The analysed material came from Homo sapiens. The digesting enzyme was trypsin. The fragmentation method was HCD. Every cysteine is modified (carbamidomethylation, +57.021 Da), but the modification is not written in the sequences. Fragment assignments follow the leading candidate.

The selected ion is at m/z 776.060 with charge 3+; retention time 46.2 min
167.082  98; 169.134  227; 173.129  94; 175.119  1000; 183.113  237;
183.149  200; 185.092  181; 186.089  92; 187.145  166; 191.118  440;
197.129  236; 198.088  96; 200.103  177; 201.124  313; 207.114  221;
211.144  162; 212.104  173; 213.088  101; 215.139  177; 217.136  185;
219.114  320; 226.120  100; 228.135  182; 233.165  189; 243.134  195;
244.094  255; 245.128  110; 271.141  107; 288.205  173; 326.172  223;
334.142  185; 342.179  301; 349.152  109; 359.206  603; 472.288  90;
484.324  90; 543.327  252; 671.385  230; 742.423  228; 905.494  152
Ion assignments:
167.082 PS-18 internal
175.119 y1
183.149 IP-28 internal
185.092 PS internal
186.089 GQ internal
191.118 a2
200.103 AQ internal
211.144 IP internal
215.139 LE-28 internal
219.114 b2
228.135 y4-17^2+
243.134 LE internal
244.094 DQ internal
245.128 y2-17
271.141 AQA internal
334.142 b3
342.179 y3-17
349.152 YGQ internal
359.206 y3
472.288 y4
543.327 y5
671.385 y6
742.423 y7
905.494 y8
Leading candidate: AFDQIGGYGQLEAAYAQAIPSR
Estimated confidence: probable
Molecular formula: C104H156N28O33 | Calculated monoisotopic mass: 2325.1390 Da | Intensity explained: 67% | Backbone bonds with an ion: 9 of 21 | Protein's organism: Homo sapiens | Neutral mass: 2325.158 Da